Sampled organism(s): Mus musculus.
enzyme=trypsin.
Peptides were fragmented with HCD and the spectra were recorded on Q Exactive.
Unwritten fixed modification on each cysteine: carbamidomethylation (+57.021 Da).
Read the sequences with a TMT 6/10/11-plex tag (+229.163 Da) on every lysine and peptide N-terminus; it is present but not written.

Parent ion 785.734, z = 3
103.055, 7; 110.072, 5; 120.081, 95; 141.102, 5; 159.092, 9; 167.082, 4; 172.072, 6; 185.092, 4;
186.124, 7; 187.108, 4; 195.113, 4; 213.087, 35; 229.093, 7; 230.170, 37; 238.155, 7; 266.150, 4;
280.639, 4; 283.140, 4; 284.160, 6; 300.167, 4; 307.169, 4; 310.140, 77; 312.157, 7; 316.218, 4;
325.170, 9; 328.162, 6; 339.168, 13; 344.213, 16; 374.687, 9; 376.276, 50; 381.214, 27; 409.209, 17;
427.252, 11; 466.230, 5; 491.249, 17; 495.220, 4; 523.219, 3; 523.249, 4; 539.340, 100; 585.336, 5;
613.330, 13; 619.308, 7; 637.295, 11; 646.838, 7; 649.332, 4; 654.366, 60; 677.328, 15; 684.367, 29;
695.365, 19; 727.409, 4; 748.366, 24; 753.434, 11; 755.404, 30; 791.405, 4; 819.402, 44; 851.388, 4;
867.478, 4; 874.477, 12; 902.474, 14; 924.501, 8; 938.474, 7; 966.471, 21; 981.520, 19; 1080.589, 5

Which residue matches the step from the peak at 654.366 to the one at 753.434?
It works out to 99.068, which fits valine (V) (residue mass 99.068).

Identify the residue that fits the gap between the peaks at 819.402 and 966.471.
They sit 147.069 apart, and that matches phenylalanine (F) (residue mass 147.068).

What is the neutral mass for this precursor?
2354.180 Da. Working: subtract the proton mass 1.00728 from the m/z, then multiply by 3.

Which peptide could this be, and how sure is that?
{"NM[Oxidation]WAAFPPDVGGNVDYK": "99%"}

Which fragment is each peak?
120.081 imm(F); 159.092 imm(W); 172.072 internal GN; 185.092 internal PD-CO; 195.113 internal PP; 213.087 internal PD; 229.093 internal GGN; 230.170 intact tag; 310.140 internal PPD; 312.157 internal PDV; 316.218 a1; 328.162 internal VGGN; 344.213 b1; 376.276 y1; 409.209 internal PPDV; 427.252 b2-CH4SO; 466.230 internal PPDVG; 491.249 b2; 523.249 internal PPDVGG; 539.340 y2; 613.330 b3-CH4SO; 646.838 y10++; 649.332 a3; 654.366 y3; 677.328 b3; 684.367 b4-CH4SO; 695.365 y11++; 748.366 b4; 753.434 y4; 755.404 b5-CH4SO; 791.405 a5; 819.402 b5; 867.478 y5; 902.474 b6-CH4SO; 924.501 y6; 938.474 a6; 966.471 b6; 981.520 y7; 1080.589 y8

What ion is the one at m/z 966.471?
m/z: 966.471 | Ion: b6 | Description: the first 6 residues (NMWAAF), charge 1+

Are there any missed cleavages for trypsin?
Missed sites: 0.

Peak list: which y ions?
y1, y2, y3, y4, y5, y6, y7, y8, y10 and y11.